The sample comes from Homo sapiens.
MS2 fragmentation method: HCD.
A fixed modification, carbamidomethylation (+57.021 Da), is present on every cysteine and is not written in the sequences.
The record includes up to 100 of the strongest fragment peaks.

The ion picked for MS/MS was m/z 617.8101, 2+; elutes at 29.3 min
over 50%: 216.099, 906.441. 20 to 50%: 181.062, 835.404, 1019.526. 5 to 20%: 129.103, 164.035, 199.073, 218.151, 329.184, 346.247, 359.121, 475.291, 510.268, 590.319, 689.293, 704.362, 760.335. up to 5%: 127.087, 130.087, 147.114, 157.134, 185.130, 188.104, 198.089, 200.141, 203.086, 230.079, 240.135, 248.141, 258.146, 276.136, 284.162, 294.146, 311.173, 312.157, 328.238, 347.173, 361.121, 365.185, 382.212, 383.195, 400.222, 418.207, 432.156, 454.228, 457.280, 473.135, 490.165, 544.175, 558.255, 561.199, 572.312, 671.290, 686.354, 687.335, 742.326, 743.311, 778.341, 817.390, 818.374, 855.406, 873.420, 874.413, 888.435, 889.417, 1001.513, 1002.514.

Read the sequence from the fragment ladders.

With a charge of 2+, the precursor at m/z 617.8101 amounts to 1233.606 Da as a neutral molecule.

y-ion ladder, read starting at the C-terminus, from H2O plus a proton (19.018):
y1 147.114: +128.096 = K
y2 218.151: +71.037 = A
y3 346.247: +128.096 = K
y4 475.291: +129.044 = E
y5 590.319: +115.028 = D
y6 704.362: +114.043 = N
y7 835.404: +131.042 = M
y8 906.441: +71.037 = A
y9 1019.526: +113.085 = L/I
MH+ exceeds the last y ion by 215.09, corresponding to tentatively N + T, or Q + S, order unknown

b series, read from the N-terminus, starting from a proton (1.007):
b2 216.099: +215.092 = tentatively N + T, or Q + S, order unknown
b3 329.184: +113.085 = L/I
b4 400.222: +71.038 = A
b? 760.335: +360.113 = an unassigned stretch

From these steps alone: (215.092 Da)LAMNDEKAK. I and L are not distinguished.

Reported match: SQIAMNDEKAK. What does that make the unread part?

215.092 Da is SQ, whose residues add up to 215.091.
The whole peptide comes to 1233.602 Da, against 1233.606 measured.

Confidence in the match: 0.99
Matched peaks: 129.103: y1-H2O | 130.087: y1-NH3 | 147.114: y1 | 157.134: int(IA-CO) | 185.130: int(IA) | 188.104: a2 | 198.089: b2-H2O | 199.073: b2-NH3 | 200.141: y2-H2O | 203.086: int(AM) | 216.099: b2 | 218.151: y2 | 230.079: int(ND) | 240.135: int(EK-H2O) | 258.146: int(EK) | 311.173: b3-H2O | 312.157: b3-NH3 | 328.238: y3-H2O | 329.184: b3 | 346.247: y3 | 359.121: int(NDE) | 361.121: int(MND) | 382.212: b4-H2O | 383.195: b4-NH3 | 400.222: b4 | 418.207: y7++ | 432.156: int(AMND) | 457.280: y4-H2O | 475.291: y4 | 490.165: int(MNDE) | 510.268: y9++ | 572.312: y5-H2O | 590.319: y5 | 686.354: y6-H2O | 687.335: y6-NH3 | 704.362: y6 | 742.326: b7-H2O | 743.311: b7-NH3 | 760.335: b7 | 817.390: y7-H2O | 818.374: y7-NH3 | 835.404: y7 | 888.435: y8-H2O | 889.417: y8-NH3 | 906.441: y8 | 1001.513: y9-H2O | 1019.526: y9